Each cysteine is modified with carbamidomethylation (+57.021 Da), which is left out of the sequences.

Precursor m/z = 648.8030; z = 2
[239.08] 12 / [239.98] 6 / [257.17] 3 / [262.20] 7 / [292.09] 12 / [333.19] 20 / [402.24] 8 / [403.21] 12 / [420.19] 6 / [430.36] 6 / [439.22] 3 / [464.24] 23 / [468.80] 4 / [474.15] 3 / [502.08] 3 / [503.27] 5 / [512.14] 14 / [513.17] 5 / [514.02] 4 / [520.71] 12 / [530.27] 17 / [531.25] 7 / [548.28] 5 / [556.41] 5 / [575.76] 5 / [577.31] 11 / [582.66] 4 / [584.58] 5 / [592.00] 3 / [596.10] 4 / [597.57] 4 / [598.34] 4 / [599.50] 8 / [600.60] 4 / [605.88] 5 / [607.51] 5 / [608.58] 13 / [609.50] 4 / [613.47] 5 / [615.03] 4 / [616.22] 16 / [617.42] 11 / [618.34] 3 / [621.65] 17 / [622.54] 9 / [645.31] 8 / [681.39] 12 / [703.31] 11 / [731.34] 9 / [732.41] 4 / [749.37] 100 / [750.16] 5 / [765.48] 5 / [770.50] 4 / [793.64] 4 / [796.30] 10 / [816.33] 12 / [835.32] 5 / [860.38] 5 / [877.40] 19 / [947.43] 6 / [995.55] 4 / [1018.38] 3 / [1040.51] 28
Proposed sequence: QQYQN[+0.9840]GLMASR
Probability correct: 0.90
Modified residues: deamidation on N5; Monoisotopic mass: 1295.5928 Da; Error: -1.1 ppm; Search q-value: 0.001; Protein: Metal transporter CNNM4 (Cnnm4, Q69ZF7); Location: 710-720; Organism: Mus musculus; Order not fixed by the main ion series: N5-G6, S10-R11
Matched peaks: 239.08 b2-H2O; 257.17 b2; 262.20 y2; 333.19 y3; 402.24 b3-H2O; 403.21 b3-NH3; 420.19 b3; 439.22 y8++; 464.24 y4; 520.71 y9++; 530.27 b4-H2O; 548.28 b4; 577.31 y5; 645.31 b5-H2O; 703.31 b6-NH3; 731.34 y7-H2O; 749.37 y7; 816.33 b7-NH3; 860.38 y8-NH3; 877.40 y8; 947.43 b8-NH3; 1018.38 b9-NH3; 1040.51 y9

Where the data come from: Organisms in this study: Mus musculus and Rattus norvegicus. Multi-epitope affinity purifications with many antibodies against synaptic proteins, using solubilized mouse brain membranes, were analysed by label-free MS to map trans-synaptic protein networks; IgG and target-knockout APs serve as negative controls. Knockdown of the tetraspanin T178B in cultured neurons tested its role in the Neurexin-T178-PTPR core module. The sample: material: brain membrane fraction; genotype: NRX3 knockout; treatment: affinity purification with anti-NRX3; method: Orbitrap Elite, CID top10. Protease used: trypsin. Fragmentation by CID. Fragment tolerance: 0.5 m/z.